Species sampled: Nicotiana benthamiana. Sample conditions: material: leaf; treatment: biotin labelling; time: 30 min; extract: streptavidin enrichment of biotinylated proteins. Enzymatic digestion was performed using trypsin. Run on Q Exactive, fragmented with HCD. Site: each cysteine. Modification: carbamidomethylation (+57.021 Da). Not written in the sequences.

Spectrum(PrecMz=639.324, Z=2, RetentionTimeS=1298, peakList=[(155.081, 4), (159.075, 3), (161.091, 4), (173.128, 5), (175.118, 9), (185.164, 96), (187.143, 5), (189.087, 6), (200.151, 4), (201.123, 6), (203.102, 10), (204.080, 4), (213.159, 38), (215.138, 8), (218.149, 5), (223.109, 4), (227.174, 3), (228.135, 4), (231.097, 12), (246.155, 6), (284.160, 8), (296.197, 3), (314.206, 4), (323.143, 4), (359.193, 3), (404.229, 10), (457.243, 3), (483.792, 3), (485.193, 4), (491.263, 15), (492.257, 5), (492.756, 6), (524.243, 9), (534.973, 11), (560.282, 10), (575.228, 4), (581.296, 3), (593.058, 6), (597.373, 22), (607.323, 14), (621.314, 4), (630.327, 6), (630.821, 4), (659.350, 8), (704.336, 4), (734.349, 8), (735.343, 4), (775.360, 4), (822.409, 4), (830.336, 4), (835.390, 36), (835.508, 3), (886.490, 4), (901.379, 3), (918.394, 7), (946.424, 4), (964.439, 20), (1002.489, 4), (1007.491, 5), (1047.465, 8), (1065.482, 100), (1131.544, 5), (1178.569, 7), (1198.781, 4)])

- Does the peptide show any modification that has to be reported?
  None to report.

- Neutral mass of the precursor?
  1276.633 Da, found by subtracting 1.00728 from the m/z and multiplying the difference by 2.

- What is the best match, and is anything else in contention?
  VITETNESWAK [99%]

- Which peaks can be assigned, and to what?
    185.16 a(2)+
  187.14 int. IT-CO
  201.12 y(2)-NH3+
  203.10 int. TE-CO
  213.16 b(2)+
  215.14 int. IT
  218.15 y(2)+
  231.10 int. TE
  296.20 b(3)-H2O+
  314.21 b(3)+
  404.23 y(3)+
  491.26 y(4)+
  524.24 y(9)-H2O++
  630.33 precursor-H2O++
  630.82 precursor-NH3++
  734.35 y(6)+
  835.39 y(7)+
  946.42 y(8)-H2O+
  964.44 y(8)+
  1047.47 y(9)-H2O+
  1065.48 y(9)+
  1131.54 b(10)+
  1178.57 y(10)+

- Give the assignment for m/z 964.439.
  m/z 964.439 is identified as y(8)+, representing the last 8 residues (ETNESWAK), charge 1+.

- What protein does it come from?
  inorganic diphosphatase (LOC104220081, A0A1U7W3J4, Nicotiana sylvestris), residues 266 to 276; the same sequence is also encoded elsewhere (other genes: 1).

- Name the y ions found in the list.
  y2, y3, y4, y6, y7, y8, y9 and y10.